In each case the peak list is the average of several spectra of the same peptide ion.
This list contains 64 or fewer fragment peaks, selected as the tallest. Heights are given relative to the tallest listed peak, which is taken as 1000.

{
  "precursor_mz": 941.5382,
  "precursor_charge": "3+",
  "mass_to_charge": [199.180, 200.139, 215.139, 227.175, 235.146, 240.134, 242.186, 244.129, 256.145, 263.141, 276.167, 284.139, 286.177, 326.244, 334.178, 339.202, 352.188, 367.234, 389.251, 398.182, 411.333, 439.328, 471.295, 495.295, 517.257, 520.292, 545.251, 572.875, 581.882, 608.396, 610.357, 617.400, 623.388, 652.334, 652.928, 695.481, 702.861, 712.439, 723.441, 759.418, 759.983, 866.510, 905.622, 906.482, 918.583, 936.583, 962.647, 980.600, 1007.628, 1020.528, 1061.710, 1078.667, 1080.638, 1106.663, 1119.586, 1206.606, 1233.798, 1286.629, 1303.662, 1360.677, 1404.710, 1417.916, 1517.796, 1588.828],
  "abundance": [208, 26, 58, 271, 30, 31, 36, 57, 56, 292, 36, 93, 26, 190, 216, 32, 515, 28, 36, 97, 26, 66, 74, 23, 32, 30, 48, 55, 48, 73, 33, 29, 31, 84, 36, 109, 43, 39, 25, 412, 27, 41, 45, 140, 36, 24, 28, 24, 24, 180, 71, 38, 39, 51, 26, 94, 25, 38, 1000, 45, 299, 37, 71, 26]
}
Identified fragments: 276.17 y2 +TR, 389.25 y3 +I, 520.29 y4 +M, 759.42 y7 +PAA, 906.48 y8 +F, 227.18 b2 +LI, 326.24 b3 +V, 439.33 b4 +I, 695.48 b6 +KQ, 905.62 b8 +PI, 962.65 b9 +G, 1061.71 b10 +V, 581.88 b11^2+ +T, 1233.80 b12 +A, 617.40 b12^2+, 1417.92 b14 +AI, 759.98 b15^2+ +T, 1286.63 y11-H2O, 1119.59 y21-H2O^2+, 572.88 b11-H2O^2+, 608.40 b12-H2O^2+, 199.18 a2, 411.33 a4, 240.13 int PAA, 244.13 int TAA, 286.18 int AIT, 339.20 int QPI, 367.23 int PIGV
Interpretation: LIVIKQPIGVTAAITPWN[+0.9840]FPAAMITR (98%)
PTMs: deamidation on N18 | Monoisotopic mass: 2821.5928 Da | Explained intensity: 36% | Backbone bonds with an ion: 16 of 25 | Protein: Succinate-semialdehyde dehydrogenase [NADP(+)] GabD (gabD, P25526) | Residues: 140-165 | Stretches of unproven order: K5-Q6, P7-I8, A13-I14, P16-N18, P20-A22, T25-R26

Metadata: The sample was taken from Escherichia coli. MS2 fragmentation method: HCD.